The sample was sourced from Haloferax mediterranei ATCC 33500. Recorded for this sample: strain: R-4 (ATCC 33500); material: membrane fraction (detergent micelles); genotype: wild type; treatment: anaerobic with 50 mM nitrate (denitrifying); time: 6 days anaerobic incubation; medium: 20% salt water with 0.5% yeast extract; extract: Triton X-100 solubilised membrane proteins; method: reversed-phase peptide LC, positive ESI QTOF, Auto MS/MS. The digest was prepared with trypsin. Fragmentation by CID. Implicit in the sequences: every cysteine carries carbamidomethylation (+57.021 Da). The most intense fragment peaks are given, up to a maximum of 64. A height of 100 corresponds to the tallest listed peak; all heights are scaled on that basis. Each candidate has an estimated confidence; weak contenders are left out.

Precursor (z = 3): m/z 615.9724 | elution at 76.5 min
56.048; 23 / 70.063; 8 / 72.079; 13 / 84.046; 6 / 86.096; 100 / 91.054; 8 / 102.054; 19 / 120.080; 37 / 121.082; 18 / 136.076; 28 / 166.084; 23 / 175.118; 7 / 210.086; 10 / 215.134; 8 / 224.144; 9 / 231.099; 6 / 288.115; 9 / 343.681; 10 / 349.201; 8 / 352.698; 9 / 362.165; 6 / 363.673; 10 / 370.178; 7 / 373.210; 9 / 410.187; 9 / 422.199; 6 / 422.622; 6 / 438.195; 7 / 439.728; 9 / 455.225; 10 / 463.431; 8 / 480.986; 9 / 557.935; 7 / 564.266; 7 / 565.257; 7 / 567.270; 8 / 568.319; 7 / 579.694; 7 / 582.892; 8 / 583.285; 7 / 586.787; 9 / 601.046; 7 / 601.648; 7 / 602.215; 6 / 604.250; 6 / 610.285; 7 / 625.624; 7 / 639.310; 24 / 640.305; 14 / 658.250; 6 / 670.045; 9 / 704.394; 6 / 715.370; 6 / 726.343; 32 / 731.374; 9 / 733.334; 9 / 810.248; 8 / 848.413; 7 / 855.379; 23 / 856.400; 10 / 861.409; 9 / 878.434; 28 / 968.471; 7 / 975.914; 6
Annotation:
ion	m/z
y6	639.310
y7 +S	726.343
y7^2	363.673
y8 +E	855.379
y9 +L	968.471
b5	568.319
b6 +Y	731.374
b7 +F	878.434
b7^2	439.728
y5-H2O	564.266
y5-NH3	565.257
b7-NH3	861.409
precursor-NH3^3	610.285
internal PDAK(+43.01)	455.225
imm. P	70.063
imm. E-H2O	84.046
imm. L/I	86.096
imm. E	102.054
imm. F	120.080
imm. Y	136.076
Top hit: IPDAK(+43.01)YFLESGYNGTK
Estimated probability: 20%
Could also be: (+43.01)-IPDAKYFLESGYNGTK - 15%